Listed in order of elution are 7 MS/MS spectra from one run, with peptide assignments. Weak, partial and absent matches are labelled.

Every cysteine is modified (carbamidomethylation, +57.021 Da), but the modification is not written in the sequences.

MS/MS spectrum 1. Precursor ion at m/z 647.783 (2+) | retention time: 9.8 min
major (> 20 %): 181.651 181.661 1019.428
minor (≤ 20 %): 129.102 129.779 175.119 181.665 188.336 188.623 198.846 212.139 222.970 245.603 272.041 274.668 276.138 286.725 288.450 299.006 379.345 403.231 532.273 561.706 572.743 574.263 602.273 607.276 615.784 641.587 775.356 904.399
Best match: unidentified

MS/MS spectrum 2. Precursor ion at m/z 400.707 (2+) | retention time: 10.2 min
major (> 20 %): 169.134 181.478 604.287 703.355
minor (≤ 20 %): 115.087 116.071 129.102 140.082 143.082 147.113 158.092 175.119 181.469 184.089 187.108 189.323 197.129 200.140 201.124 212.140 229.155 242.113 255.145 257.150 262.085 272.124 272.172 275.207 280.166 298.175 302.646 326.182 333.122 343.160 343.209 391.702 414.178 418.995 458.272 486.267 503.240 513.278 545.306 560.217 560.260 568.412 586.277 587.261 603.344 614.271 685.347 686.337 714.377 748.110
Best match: PVTCPAR
Assignment confidence: 0.60
Close rivals: VPTCPAR (0.15)
Peaks accounted for for the leading candidate: y1-NH3+ 158.092, a2+ 169.134, y1+ 175.119, b2+ 197.129, int. VT 201.124, int. TC 262.085, b3-H2O+ 280.166, b3+ 298.175, y5++ 302.646, y3-NH3+ 326.182, y3+ 343.209, precursor-H2O++ 391.702, y4+ 503.240, y5-H2O+ 586.277, y5-NH3+ 587.261, y5+ 604.287, y6-H2O+ 685.347, y6+ 703.355

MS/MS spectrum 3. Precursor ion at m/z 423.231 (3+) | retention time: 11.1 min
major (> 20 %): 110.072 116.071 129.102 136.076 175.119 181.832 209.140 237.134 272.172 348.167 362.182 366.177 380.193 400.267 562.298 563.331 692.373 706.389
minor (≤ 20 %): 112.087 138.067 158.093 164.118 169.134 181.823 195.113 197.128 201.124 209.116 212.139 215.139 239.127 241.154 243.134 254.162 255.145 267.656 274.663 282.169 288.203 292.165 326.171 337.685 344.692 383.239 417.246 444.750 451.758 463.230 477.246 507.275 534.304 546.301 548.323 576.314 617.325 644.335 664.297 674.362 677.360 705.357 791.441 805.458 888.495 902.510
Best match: HVE[Methyl]PVEYKPR
Assignment confidence: 0.85
Monoisotopic mass: 1266.6721 Da; Bonds covered: 8 of 9
Peaks accounted for: H immonium 110.072, R-NH3 immonium 112.087, Y immonium 136.076, y1-NH3+ 158.093, int. PV-CO 169.134, y1+ 175.119, int. PV 197.128, a2+ 209.140, int. VE[Methyl]-CO 215.139, b2+ 237.134, b4++ 239.127, int. VE[Methyl] 243.134, y2-H2O+ 254.162, y2-NH3+ 255.145, y2+ 272.172, y4++ 282.169, int. YK 292.165, int. PVE 326.171, y5-H2O++ 337.685, b3-H2O+ 362.182, b3+ 380.193, y3-NH3+ 383.239, y3+ 400.267, y7++ 444.750, b4+ 477.246, y8-H2O++ 507.275, y4-NH3+ 546.301, a5+ 548.323, y4+ 563.331, b5+ 576.314, int. PVEYK 617.325, y5-H2O+ 674.362, a6+ 677.360, y5+ 692.373, b6+ 705.357, y6+ 791.441, y7+ 888.495

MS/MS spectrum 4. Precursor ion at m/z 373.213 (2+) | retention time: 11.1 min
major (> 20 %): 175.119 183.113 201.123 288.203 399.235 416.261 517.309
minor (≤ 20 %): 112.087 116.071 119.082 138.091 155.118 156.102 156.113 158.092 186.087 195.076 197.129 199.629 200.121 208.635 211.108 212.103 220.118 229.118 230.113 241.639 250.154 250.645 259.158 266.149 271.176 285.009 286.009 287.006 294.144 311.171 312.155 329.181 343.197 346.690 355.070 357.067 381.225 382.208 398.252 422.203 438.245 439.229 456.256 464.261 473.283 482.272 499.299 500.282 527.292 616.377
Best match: EVTGALR
Assignment confidence: 0.80
Peaks accounted for: R-NH3 immonium 112.087, y1-NH3+ 158.092, y1+ 175.119, y4-NH3++ 200.121, a2+ 201.123, y4++ 208.635, b2-H2O+ 211.108, int. TGA-H2O 212.103, b2+ 229.118, int. TGA 230.113, y5-H2O++ 250.154, y5-NH3++ 250.645, y5++ 259.158, y2-NH3+ 271.176, y2+ 288.203, b3-H2O+ 312.155, int. VTGA 329.181, int. TGAL 343.197, y4-H2O+ 398.252, y4-NH3+ 399.235, y4+ 416.261, y5-H2O+ 499.299, y5-NH3+ 500.282, y5+ 517.309, y6+ 616.377

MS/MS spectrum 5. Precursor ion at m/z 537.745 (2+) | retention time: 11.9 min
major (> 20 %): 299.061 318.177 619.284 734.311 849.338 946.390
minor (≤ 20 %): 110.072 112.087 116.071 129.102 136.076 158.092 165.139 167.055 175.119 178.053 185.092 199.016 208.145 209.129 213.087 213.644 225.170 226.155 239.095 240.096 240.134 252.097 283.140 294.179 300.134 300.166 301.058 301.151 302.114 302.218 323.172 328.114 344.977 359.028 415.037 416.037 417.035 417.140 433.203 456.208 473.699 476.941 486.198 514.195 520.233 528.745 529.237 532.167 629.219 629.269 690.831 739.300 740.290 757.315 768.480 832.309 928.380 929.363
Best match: KPDDWDE[Methyl]R
Assignment confidence: 0.90
Monoisotopic mass: 1073.4778 Da; Bonds covered: 7 of 7; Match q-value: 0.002
Peaks accounted for: R-NH3 immonium 112.087, y1-NH3+ 158.092, y1+ 175.119, int. PD-CO 185.092, b2-H2O+ 208.145, b2-NH3+ 209.129, int. PD 213.087, b2+ 226.155, y2-H2O+ 300.166, y2-NH3+ 301.151, int. DW 302.114, y2+ 318.177, b3-H2O+ 323.172, int. PDD 328.114, int. DDW 417.140, y3+ 433.203, b4+ 456.208, y7++ 473.699, int. PDDW 514.195, precursor-H2O++ 528.745, precursor-NH3++ 529.237, int. DDWD 532.167, y4+ 619.284, int. PDDWD 629.219, y5+ 734.311, b6-H2O+ 739.300, b6-NH3+ 740.290, b6+ 757.315, y6-NH3+ 832.309, y6+ 849.338, y7-H2O+ 928.380, y7-NH3+ 929.363, y7+ 946.390

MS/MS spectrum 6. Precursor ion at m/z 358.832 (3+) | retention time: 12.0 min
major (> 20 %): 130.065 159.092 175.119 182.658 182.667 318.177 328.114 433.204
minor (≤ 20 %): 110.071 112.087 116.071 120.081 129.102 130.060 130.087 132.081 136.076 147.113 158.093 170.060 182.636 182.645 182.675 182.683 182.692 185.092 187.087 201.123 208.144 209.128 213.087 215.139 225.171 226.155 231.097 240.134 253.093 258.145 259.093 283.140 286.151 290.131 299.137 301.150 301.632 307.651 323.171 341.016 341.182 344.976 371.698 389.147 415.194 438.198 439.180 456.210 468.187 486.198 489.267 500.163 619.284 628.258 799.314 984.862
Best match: KPDDWDE[Methyl]R
Assignment confidence: 0.90
Monoisotopic mass: 1073.4778 Da; Bonds covered: 6 of 7; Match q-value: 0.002
Peaks accounted for: R-NH3 immonium 112.087, y1-NH3+ 158.093, W immonium 159.092, y1+ 175.119, b2-H2O+ 208.144, b2-NH3+ 209.128, b2+ 226.155, y2-NH3+ 301.150, y4-NH3++ 301.632, y2+ 318.177, b3-H2O+ 323.171, int. PDD 328.114, b3+ 341.182, y3-H2O+ 415.194, y3+ 433.204, b4-H2O+ 438.198, b4-NH3+ 439.180, b4+ 456.210, y4+ 619.284

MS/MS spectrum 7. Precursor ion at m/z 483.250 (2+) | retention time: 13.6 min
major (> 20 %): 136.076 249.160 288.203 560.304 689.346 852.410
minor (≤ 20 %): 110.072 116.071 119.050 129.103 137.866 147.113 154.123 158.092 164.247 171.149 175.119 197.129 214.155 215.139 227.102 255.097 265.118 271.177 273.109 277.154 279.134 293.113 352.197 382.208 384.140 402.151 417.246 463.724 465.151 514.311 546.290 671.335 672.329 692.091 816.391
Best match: LYEE[Methyl]EIR
Assignment confidence: 0.40
Close rivals: LYEE[Methyl]ELR (0.40); IYEE[Methyl]ELR (0.05)
Peaks accounted for for the leading candidate: Y immonium 136.076, y1-NH3+ 158.092, y1+ 175.119, a2+ 249.160, int. EE[Methyl]-H2O 255.097, int. YE-CO 265.118, y2-NH3+ 271.177, int. EE[Methyl] 273.109, b2+ 277.154, y2+ 288.203, int. YE 293.113, int. EE[Methyl]E-H2O 384.140, int. EE[Methyl]E 402.151, y3+ 417.246, y4+ 560.304, y5-H2O+ 671.335, y5+ 689.346, y6+ 852.410

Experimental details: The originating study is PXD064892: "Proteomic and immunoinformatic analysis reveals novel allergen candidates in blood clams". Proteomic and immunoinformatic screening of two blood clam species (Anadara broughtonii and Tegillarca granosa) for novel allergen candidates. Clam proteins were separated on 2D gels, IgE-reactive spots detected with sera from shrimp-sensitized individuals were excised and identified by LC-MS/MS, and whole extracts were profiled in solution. Digest: trypsin. Measured on Orbitrap Exploris 240.